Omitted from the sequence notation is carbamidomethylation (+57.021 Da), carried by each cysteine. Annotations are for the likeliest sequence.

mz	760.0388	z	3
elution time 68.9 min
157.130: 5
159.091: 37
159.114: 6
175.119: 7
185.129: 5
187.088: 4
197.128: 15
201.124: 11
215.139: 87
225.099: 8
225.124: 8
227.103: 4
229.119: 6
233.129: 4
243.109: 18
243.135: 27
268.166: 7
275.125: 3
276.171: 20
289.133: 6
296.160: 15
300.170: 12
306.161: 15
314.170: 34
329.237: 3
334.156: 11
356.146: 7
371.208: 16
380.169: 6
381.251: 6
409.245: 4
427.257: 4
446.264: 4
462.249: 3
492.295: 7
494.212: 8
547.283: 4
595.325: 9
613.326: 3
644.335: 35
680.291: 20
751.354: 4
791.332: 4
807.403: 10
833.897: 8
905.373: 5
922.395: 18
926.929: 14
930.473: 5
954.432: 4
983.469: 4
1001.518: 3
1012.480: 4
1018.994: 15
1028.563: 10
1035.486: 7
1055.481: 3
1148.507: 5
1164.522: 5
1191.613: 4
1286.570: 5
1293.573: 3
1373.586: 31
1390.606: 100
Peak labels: 159.091 (imm(W)); 185.129 (internal IA); 215.139 (a2); 225.099 (y2-H2O); 225.124 (b2-H2O); 227.103 (internal PE); 243.109 (y2); 243.135 (b2); 275.125 (internal HH); 276.171 (internal FK); 296.160 (b3-H2O); 300.170 (internal LW); 306.161 (internal WF-CO); 314.170 (b3); 334.156 (internal WF); 356.146 (internal PEE); 371.208 (internal ALW); 380.169 (y3); 409.245 (b4-H2O); 427.257 (b4); 462.249 (internal WFK); 494.212 (y4); 595.325 (b5-H2O); 680.291 (y5); 751.354 (y12-NH3 2+); 791.332 (y6-NH3); 905.373 (y7-NH3); 922.395 (y7); 1035.486 (y8); 1164.522 (y9); 1293.573 (y10); 1373.586 (y11-NH3); 1390.606 (y11)
Top candidate: EIALWFKPEELNQWNHHS
Reliability: confident, 99%
Alternatives: none in contention
Molecular formula: C106H148N28O29; Calculated mass: 2277.0967 Da; Error: -0.9 ppm; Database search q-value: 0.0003

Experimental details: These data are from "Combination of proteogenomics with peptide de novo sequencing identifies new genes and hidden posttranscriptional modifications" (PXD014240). Material from Sordaria macrospora was analysed. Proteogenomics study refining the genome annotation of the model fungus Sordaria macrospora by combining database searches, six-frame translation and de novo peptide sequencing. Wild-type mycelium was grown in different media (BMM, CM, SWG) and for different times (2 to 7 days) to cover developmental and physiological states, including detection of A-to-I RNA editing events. The sample: strain: R19027 (wild type); genotype: wild type; genome: PRJNA391581; material: mycelium; time: 7 days; medium: BMM liquid medium; method: trypsin digestion, pH 8. Digestion: trypsin.